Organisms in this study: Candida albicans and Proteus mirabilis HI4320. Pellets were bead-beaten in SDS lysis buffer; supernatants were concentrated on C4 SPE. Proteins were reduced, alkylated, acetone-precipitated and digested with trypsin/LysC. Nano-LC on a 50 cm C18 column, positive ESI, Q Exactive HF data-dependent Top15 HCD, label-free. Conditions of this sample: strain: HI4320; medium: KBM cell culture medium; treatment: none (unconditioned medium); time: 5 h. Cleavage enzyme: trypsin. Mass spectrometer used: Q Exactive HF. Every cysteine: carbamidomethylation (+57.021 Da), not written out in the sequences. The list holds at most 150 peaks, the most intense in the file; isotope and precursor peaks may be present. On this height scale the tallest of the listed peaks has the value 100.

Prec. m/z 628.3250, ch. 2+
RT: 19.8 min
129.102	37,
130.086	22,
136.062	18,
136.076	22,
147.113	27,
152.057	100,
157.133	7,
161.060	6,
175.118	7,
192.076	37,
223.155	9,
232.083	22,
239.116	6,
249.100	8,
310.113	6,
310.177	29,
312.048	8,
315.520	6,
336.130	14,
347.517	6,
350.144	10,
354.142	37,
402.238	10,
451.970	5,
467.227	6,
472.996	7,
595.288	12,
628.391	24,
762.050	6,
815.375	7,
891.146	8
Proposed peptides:
#1 SEHIQHTLYK (99%)
Elemental formula: C56H86N16O17
Precursor error: -0.2 ppm
Share of listed intensity explained: 40%
Bonds covered: 5 of 9
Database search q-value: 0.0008
Taxon: Proteus mirabilis
Order taken from the database: S1-H3, H6-L8
Explained peaks:
y1: 147.113
y2: 310.177
b3: 354.142
b4: 467.227
b5: 595.288
y1-H2O: 129.102
y1-NH3: 130.086
b3-H2O: 336.130
b7-H2O: 815.375
immonium Y: 136.076